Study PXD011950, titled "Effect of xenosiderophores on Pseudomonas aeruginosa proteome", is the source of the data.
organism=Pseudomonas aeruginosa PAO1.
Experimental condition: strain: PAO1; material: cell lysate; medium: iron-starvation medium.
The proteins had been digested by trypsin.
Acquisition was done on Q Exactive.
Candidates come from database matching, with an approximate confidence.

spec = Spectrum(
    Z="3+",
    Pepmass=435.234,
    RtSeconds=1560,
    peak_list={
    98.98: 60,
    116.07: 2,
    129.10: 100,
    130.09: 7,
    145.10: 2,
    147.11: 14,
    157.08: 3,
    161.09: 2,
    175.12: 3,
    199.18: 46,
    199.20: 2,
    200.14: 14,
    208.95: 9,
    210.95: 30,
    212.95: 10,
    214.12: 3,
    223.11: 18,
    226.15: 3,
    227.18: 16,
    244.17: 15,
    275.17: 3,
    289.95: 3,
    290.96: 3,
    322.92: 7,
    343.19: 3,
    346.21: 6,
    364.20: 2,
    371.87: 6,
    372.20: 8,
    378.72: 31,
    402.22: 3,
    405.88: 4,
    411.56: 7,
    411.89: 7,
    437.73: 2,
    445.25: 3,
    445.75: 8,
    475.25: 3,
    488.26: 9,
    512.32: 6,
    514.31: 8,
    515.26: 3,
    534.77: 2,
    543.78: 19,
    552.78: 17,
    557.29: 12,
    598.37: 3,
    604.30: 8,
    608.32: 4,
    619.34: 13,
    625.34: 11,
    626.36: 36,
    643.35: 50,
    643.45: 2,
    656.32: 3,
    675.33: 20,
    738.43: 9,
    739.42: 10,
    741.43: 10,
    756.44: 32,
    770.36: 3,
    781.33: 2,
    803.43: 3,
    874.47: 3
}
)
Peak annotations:
- 147.11: y1
- 275.17: y3
- 346.21: y4
- 475.25: y5
- 604.30: y6
- 675.33: y7
- 803.43: y8
- 402.22: y8^2
- 874.47: y9
- 437.73: y9^2
- 488.26: y10^2
- 552.78: y11^2
- 411.56: y12^3
- 200.14: b2
- 515.26: b10^2
- 543.78: b11^2
- 129.10: y1-18
- 130.09: y1-17
- 608.32: y12-17^2
- 534.77: b11-18^2
- 411.89: y12^3 M+1
Proposed peptide: AKETAKAEEAGAK [99%]
PTMs: none; Formula: C54H94N16O21; Calculated monoisotopic mass: 1302.6779 Da; Matched intensity: 33%; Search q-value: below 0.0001; Taxon: Pseudomonas aeruginosa; Stretches of unproven order: none
Probable second peptide in the scan: LLERNPK, 2+, precursor 435.26. Ions: b2 227.18, y2 244.17, b4 512.32, y4 514.31, b5 626.36, y5 643.35, y6 756.44